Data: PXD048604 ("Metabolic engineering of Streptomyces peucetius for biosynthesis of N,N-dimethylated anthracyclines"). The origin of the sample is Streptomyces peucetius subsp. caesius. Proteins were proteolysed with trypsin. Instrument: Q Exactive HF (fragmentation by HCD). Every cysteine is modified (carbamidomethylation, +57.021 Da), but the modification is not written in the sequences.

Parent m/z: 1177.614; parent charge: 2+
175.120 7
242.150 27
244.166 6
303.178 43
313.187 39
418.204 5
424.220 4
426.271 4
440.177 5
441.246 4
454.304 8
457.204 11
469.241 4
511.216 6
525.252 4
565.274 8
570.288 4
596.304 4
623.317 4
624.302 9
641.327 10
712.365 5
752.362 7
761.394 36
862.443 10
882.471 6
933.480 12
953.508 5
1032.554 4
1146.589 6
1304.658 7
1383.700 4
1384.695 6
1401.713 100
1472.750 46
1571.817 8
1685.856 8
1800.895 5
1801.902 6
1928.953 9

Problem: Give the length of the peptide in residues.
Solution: Number of residues: 24.

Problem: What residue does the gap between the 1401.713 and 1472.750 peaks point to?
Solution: Gap of 71.037 observed, consistent with residue mass 71.037 for alanine (A).

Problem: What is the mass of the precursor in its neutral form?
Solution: 2353.213 Da = 2 × (m/z − 1.00728).

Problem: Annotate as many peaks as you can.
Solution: 175.120 y(1)+ +R; 303.178 y(3)+ +GA; 418.204 y(4)+ +D; 565.274 y(5)+ +F; 761.394 y(7)+ +PV; 862.443 y(8)+ +T; 933.480 y(9)+ +A; 1032.554 y(10)+ +V; 1146.589 y(11)+ +N; 1304.658 y(13)+ +GT; 1401.713 y(14)+ +P; 1472.750 y(15)+ +A; 1571.817 y(16)+ +V; 1685.856 y(17)+ +N; 1800.895 y(18)+ +D; 1928.953 y(20)+ +GA; 242.150 b(2)+ +LQ; 313.187 b(3)+ +A; 426.271 b(4)+ +I; 882.471 b(9)+; 953.508 b(10)+ +A; 1383.700 y(14)-H2O+; 1384.695 y(14)-NH3+; 469.241 int PGTNV; 1801.902 y(18)+ isotope

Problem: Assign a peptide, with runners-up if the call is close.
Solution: LQAIGADNVAPGTNVATPVFDGAR
How sure: 0.99
Alternative assignments: none found

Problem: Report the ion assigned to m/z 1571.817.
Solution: At m/z 1571.817: y(16)+, corresponding to the last 16 residues (VAPGTNVATPVFDGAR), charge 1+.